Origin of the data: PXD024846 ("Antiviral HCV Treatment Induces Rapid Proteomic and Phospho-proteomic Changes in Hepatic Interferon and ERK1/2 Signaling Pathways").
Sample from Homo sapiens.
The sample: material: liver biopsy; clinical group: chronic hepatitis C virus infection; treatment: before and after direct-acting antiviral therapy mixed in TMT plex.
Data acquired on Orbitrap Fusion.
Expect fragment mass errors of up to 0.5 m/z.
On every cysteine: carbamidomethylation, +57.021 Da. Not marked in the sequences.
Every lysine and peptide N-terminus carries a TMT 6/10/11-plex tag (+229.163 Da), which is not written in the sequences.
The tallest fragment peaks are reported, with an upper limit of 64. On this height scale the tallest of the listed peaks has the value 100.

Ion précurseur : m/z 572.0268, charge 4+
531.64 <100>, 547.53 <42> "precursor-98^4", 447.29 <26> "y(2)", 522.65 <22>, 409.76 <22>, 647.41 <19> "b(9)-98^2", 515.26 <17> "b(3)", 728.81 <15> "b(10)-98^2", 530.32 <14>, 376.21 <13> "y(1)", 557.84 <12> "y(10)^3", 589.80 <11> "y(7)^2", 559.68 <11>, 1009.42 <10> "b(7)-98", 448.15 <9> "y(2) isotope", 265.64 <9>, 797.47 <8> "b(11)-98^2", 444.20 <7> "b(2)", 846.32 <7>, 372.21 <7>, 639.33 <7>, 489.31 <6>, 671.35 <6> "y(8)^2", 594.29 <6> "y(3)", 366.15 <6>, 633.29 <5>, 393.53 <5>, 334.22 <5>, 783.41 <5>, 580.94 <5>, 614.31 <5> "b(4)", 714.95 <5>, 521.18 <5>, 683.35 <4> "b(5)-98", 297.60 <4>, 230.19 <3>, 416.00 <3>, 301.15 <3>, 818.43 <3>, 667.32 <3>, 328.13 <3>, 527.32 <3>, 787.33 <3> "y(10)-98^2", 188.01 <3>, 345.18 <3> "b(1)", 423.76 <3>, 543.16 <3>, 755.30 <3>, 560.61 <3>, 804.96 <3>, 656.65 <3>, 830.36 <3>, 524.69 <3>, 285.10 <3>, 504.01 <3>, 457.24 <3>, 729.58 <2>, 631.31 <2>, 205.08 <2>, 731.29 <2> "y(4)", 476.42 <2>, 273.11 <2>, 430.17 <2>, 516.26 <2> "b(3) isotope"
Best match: DVAVS(ph)YYHFYHM(ox)AK
Assignment confidence: 0.99
Share of listed intensity explained: 41%; Bond coverage: 10 of 13; Observed mass: 2284.078 Da; Residues the ladder does not order: S5-Y6, H8-Y10